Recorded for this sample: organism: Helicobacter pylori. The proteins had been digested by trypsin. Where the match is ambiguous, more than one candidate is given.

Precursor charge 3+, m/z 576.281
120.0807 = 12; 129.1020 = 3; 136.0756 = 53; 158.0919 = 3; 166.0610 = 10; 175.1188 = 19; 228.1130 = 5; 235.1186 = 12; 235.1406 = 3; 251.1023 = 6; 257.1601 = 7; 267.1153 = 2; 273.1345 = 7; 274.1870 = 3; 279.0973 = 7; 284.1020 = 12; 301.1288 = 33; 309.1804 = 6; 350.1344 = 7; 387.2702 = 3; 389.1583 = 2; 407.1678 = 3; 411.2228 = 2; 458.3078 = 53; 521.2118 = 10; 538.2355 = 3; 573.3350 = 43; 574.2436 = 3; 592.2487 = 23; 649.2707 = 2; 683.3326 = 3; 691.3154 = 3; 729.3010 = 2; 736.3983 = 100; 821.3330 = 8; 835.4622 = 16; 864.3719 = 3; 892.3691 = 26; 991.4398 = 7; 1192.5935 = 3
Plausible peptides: {"YHPHGDNAVYDALVR": "99%"}
Mods: none
Bonds covered: 10 of 14
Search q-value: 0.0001
Protein match: DNA gyrase subunit A (gyrA, P48370)
Protein's organism: Helicobacter pylori
Neutral mass: 1725.821 Da
Fragment ions:
| m/z | ion |
|---|---|
| 175.1188 | y1 |
| 274.1870 | y2 |
| 387.2702 | y3 |
| 458.3078 | y4 |
| 573.3350 | y5 |
| 736.3983 | y6 |
| 835.4622 | y7 |
| 1192.5935 | y11 |
| 301.1288 | b2 |
| 821.3330 | b7 |
| 892.3691 | b8 |
| 991.4398 | b9 |
| 158.0919 | y1-NH3 |
| 257.1601 | y2-NH3 |
| 273.1345 | a2 |
| 864.3719 | a8 |
| 235.1186 | internal HP |
| 251.1023 | internal YD-CO |
| 279.0973 | internal YD |
| 350.1344 | internal YDA |
| 407.1678 | internal PHGD |
| 521.2118 | internal PHGDN |
| 592.2487 | internal PHGDNA |
| 136.0756 | imm Y |